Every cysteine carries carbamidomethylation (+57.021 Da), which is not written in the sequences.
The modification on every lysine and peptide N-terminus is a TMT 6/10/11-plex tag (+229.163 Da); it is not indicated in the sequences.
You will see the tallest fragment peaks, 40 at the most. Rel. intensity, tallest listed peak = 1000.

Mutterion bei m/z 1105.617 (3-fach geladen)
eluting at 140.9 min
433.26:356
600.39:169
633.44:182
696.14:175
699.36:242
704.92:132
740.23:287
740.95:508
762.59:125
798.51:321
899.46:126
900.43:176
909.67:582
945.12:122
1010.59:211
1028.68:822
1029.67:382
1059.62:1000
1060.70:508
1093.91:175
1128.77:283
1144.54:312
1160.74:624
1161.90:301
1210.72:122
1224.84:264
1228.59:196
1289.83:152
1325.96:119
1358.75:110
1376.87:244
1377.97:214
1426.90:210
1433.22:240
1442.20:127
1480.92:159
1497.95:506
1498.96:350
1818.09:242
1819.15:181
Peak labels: y2 = 433.26; b4 = 600.39; y4 = 633.44; y5 = 762.59; y16^2 = 909.67; y17^2 = 945.12; b8-18 = 1010.59; b8 = 1028.68; b8 iso1 = 1029.67; y8 = 1059.62; y8 iso1 = 1060.70; b21^2 = 1128.77; y21^2 = 1144.54; y9 = 1160.74; y9 iso1 = 1161.90; b10 = 1224.84; y10 = 1289.83; b11 = 1325.96; y11 = 1376.87; y11 iso1 = 1377.97; b12 = 1426.90; b27^2 = 1442.20; b13-17 = 1480.92; b13 = 1497.95; b13 iso1 = 1498.96; y16 = 1818.09; y16 iso1 = 1819.15
Proposed sequence: ISAVVVTEPVTTAPSGSLSETPSLESIGK
Confidence: 99%
PTMs: only the fixed ones
Elemental formula: C140[13C]8H250N32[15N]2O50
Share of listed intensity explained: 76%
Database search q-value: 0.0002
Source protein: Uncharacterized protein (PAPYR_7772, A0ABQ8UHE5)
Residues: 1284-1312
Measured neutral mass: 3313.829 Da
Order not fixed by the main ion series: I1-V4, V5-E8, P9-V10, P14-L18, P22-L24, S26-I27, G28-K29

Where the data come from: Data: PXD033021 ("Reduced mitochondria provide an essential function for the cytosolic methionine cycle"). Species of origin: Paratrimastix pyriformis. The sample: material: cells; tmt channels: differential centrifugation subcellular fractions (LOPIT). The peptides come from proteins digested with trypsin. For these measurements the instrument was Orbitrap Fusion and fragmentation was done by CID. Fragments were measured at unit resolution, so match them within 0.5 m/z.